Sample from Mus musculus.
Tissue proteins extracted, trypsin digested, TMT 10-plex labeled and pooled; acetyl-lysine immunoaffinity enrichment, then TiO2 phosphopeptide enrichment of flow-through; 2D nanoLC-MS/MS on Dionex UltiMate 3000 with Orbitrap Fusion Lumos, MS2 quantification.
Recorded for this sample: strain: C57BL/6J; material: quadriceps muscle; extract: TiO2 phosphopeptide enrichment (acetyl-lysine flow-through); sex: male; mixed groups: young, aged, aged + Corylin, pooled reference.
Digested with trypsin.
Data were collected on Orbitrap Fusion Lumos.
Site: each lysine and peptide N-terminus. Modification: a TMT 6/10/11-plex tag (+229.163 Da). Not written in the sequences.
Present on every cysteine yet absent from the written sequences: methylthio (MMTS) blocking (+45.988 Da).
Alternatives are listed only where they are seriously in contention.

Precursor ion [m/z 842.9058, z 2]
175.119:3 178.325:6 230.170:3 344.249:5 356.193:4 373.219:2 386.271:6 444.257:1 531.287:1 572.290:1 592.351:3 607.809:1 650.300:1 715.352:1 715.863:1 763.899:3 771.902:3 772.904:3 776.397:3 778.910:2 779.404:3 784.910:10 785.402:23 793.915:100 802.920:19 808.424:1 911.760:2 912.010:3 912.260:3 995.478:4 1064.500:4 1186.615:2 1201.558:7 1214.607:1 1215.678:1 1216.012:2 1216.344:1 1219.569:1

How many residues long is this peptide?
Length: 12 residues.

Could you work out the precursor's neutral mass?
Using (m/z − 1.00728) × 2, the mass is 1683.797 Da.

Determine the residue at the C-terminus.
Arginine, i.e. R.

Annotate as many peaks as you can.
| m/z | ion |
|---|---|
| 175.12 | y1 +R |
| 373.22 | y3 +PT |
| 444.26 | y4 +A |
| 531.29 | y5 +S |
| 779.40 | y7 +TF |
| 995.48 | y9 +SE |
| 386.27 | b1 +R |
| 356.19 | y3-NH3 |
| 1064.50 | y10-H3PO4 |
| 1201.56 | y11-H3PO4 |
| 592.35 | b3-H3PO4 |
| 808.42 | b5-H3PO4 |
| 572.29 | b8-H3PO4 2+ |
| 1214.61 | b9-H3PO4 |
| 607.81 | b9-H3PO4 2+ |
| 793.92 | precursor-H3PO4 2+ |
| 230.17 | whole tag |

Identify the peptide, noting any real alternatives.
#1 RHS[+79.9663]SETFSAPTR (confidence 0.98)

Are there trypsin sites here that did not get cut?
Yes, 1; the enzyme did not cut after R1.

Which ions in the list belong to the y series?
y1, y3, y4, y5, y7 and y9.

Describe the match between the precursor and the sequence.
Theory gives m/z 842.9039; the error is then +2.2 ppm.